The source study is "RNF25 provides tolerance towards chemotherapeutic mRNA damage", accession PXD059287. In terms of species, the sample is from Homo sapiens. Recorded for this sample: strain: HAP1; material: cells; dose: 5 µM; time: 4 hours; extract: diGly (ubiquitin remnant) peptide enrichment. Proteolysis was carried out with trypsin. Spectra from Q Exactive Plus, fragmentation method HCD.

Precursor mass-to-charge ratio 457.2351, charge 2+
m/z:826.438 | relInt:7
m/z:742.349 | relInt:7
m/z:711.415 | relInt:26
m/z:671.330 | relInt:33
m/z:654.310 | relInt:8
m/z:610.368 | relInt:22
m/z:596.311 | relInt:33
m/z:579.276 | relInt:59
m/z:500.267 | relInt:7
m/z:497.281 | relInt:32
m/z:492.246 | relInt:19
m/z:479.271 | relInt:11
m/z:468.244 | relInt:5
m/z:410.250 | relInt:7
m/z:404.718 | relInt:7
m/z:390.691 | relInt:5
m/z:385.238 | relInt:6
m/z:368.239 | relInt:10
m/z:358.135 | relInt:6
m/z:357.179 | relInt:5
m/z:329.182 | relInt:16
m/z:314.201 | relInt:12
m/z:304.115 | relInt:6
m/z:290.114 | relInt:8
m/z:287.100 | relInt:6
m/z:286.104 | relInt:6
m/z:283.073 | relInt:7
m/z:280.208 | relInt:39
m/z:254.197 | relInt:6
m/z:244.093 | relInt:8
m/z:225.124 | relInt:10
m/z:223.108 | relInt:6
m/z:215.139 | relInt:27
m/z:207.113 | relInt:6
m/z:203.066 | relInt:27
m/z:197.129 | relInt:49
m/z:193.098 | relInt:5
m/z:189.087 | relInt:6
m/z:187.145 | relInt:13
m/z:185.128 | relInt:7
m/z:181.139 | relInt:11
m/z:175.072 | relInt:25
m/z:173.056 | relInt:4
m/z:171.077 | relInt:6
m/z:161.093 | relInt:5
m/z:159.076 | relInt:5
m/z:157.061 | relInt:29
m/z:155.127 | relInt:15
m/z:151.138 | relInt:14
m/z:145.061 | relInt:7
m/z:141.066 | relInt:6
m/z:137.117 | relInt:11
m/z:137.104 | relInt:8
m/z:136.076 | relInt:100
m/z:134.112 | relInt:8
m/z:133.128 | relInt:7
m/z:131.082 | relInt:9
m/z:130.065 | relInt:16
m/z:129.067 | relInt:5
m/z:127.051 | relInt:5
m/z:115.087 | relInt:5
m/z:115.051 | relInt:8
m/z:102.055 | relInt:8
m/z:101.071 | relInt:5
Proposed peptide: ELGNDAYK[+4.0251] [85%]
Precursor mass error: +7.2 ppm
Share of listed intensity explained: 28%
Cleavages seen: 5 of 7
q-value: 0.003
From protein: Stress-induced-phosphoprotein 1 (STIP1, P31948)
Organism: Homo sapiens
Observed mass: 912.456 Da
Order taken from the database: E1-L2, G3-N4
Explained peaks:
102.055	a1+
133.128	y1-H2O+
134.112	y1-NH3+
136.076	immonium Y
151.138	y1+
215.139	a2+
225.124	b2-H2O+
287.100	int. GND
314.201	y2+
358.135	int. GNDA
385.238	y3+
500.267	y4+
654.310	y6-NH3+
671.330	y6+